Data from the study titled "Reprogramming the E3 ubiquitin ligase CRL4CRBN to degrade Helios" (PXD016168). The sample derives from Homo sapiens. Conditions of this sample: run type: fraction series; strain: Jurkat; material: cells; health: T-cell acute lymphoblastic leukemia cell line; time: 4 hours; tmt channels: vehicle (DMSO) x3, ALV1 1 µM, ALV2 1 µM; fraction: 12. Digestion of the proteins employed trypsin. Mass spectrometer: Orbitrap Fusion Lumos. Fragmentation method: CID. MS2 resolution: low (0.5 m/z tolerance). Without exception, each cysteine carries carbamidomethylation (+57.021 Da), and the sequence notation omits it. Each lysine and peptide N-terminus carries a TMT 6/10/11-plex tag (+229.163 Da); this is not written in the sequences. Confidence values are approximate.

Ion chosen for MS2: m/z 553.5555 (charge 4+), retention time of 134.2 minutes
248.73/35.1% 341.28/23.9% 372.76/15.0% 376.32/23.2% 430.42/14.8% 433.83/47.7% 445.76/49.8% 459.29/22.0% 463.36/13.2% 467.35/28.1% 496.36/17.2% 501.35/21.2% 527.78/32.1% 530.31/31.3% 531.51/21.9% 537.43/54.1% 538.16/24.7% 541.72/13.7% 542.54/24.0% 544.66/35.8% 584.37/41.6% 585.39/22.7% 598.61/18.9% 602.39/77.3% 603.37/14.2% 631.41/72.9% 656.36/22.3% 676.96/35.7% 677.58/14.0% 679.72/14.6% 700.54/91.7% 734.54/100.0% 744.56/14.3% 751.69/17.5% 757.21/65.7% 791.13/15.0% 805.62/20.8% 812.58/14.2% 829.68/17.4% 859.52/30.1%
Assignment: unassigned